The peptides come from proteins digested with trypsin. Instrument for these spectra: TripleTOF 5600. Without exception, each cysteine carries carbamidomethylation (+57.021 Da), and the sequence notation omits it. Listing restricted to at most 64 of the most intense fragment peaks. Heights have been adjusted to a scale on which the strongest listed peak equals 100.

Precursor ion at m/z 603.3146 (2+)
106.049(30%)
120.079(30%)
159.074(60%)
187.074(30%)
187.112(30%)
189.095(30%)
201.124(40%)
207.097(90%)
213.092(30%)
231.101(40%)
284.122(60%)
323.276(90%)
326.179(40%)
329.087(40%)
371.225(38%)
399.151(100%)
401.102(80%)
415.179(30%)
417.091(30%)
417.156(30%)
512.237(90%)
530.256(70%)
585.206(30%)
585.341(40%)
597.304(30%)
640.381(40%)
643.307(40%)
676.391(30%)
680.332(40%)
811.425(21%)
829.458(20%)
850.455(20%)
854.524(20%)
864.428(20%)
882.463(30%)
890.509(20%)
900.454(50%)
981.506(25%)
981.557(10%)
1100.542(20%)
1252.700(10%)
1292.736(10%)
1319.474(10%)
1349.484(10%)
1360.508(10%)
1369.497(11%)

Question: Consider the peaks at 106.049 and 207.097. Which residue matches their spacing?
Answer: The peaks are 101.048 apart, matching threonine (T) with residue mass 101.048.

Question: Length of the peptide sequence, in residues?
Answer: Length: 12 residues.

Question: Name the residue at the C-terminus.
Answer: The residue is serine (S).

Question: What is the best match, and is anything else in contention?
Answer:
  DAETIISVAVTS (0.99)

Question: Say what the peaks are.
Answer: 106.049 y1, 207.097 y2, 676.391 y7, 890.509 y9, 187.074 b2, 417.156 b4, 530.256 b5, 900.454 b9, 399.151 b4-H2O, 512.237 b5-H2O, 811.425 b8-H2O, 882.463 b9-H2O, 981.506 b10-H2O, 159.074 a2, 201.124 int(IS), 371.225 int(ISVA)

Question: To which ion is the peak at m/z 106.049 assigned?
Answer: The annotation at m/z 106.049 is y1, which stands for the last residue (S), charge 1+.

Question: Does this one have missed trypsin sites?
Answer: Count: 0.

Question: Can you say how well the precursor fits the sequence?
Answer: Error -3.4 ppm vs. calculated m/z 603.3166.